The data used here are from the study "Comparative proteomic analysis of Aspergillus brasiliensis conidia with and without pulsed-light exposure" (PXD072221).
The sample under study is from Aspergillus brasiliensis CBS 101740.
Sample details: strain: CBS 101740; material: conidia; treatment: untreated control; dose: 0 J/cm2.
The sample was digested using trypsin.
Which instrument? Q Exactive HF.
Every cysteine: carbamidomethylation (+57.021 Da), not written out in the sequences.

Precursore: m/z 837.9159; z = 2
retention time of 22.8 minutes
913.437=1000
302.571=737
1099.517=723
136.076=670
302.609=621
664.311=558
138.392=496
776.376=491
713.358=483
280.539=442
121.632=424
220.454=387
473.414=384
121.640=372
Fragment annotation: Imm-Y 136.076, y6 776.376, y7 913.437, y8 1099.517
Candidate sequences:
1. AVYNKWHETELER 90%
Mods: none | Backbone bonds with an ion: 3 of 12 | From protein: Stress response protein ish1 (ASPBRDRAFT_125142, A0A1L9UJN0) | Position in protein: 28-40 | Measured neutral mass: 1673.817 Da